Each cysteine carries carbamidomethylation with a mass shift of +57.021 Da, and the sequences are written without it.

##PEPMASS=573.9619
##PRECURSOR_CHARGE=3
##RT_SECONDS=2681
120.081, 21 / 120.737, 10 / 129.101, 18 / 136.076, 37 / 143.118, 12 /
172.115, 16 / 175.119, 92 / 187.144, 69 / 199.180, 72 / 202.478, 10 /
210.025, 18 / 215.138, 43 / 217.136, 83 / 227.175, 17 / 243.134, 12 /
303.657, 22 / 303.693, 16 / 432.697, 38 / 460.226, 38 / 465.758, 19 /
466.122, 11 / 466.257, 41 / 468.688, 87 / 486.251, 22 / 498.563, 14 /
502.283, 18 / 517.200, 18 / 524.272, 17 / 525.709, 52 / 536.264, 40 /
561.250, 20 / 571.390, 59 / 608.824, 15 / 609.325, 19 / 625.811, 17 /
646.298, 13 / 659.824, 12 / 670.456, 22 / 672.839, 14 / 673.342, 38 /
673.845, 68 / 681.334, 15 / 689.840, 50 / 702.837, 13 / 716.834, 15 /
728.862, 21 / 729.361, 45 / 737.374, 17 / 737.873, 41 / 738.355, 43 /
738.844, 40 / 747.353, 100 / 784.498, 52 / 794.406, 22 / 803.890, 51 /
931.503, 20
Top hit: LLDQGQAGDNVGILLR, carrying a calcium ion in place of two protons (+37.947 Da) at an undetermined site (confidence 90%)
Observed mass: 1718.864 Da
Peak assignments: y14^2 at 747.35 | y1 at 175.12 | a2 at 199.18 | y5 at 571.39 | y7 at 784.50 | y15^2 at 803.89 | y13^2 at 689.84 | y14-H2O^2 at 738.36 | y15^3 at 536.26 | y14-NH3^2 at 738.84 | y13^3 at 460.23 | y6 at 670.46 | b2 at 227.18 | y12^2 at 625.81 | y13-NH3^2 at 681.33

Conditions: Source species: Burkholderia sp. H5.7(2011). Experimental condition: strain: SRS-46; genome: SAMN08567954; material: cells; treatment: untreated (no uranium); dose: 0 µM uranium; time: 1 day; medium: 4 M medium with 0.04% yeast extract. The enzyme used for digestion was trypsin. Instrument of acquisition: Q Exactive.